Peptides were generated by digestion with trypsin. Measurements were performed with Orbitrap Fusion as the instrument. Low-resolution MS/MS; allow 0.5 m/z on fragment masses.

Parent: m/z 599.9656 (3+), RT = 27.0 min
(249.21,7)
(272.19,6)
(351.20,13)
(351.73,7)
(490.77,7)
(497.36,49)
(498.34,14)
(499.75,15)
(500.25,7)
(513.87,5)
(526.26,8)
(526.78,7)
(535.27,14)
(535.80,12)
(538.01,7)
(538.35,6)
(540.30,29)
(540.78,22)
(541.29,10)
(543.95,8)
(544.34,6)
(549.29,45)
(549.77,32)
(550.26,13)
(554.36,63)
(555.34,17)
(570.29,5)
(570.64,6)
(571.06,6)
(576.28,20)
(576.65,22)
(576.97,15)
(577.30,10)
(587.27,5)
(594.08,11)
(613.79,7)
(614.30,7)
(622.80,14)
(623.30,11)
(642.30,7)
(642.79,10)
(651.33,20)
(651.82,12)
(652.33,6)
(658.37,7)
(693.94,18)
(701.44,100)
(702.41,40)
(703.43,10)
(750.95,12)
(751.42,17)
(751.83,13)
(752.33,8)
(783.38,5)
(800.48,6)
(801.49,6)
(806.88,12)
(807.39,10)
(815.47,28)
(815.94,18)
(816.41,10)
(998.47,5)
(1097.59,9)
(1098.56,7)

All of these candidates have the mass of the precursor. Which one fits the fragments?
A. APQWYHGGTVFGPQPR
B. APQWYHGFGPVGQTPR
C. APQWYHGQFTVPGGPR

(A)

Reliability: secure
Marked peaks:
* 272.19 = y2
* 497.36 = y4
* 249.21 = y4^2
* 554.36 = y5
* 701.44 = y6
* 351.20 = y6^2
* 800.48 = y7
* 576.97 = y11^2
* 658.37 = y12^2
* 751.42 = y13^2
* 815.47 = y14^2
* 783.38 = b6
* 998.47 = b9
* 1097.59 = b10
* 549.29 = b10^2
* 622.80 = b11^2
* 651.33 = b12^2
* 490.77 = b9-H2O^2
* 540.30 = b10-H2O^2
* 613.79 = b11-H2O^2
* 642.30 = b12-H2O^2
* 594.08 = p-H2O^3
* 498.34 = y4 iso1
* 555.34 = y5 iso1
* 702.41 = y6 iso1
* 1098.56 = b10 iso1